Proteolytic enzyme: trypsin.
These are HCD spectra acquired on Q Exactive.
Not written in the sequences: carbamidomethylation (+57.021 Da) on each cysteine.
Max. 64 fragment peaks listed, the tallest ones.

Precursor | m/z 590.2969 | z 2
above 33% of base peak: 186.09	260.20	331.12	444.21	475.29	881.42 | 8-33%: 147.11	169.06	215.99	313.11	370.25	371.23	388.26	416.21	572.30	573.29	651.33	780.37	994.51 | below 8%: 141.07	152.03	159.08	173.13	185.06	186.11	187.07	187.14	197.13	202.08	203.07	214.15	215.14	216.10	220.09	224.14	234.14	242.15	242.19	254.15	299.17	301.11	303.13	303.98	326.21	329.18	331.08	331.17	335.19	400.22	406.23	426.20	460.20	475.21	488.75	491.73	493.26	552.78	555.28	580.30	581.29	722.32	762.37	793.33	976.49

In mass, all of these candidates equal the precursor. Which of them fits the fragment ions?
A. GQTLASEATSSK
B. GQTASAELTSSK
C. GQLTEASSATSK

The answer is C, GQLTEASSATSK. Matched ions (b and y): 7 for A, 4 for B and 13 for C.

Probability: 0.99
Labelled peaks: 147.11 (y1), 169.06 (b2-NH3), 186.09 (b2), 234.14 (y2), 299.17 (b3), 335.19 (y3), 400.22 (b4), 406.23 (y4), 488.75 (y10-H2O++), 493.26 (y5), 552.78 (y11-H2O++), 580.30 (y6), 581.29 (prec-H2O++), 651.33 (y7), 762.37 (y8-H2O), 780.37 (y8), 881.42 (y9), 976.49 (y10-H2O), 994.51 (y10)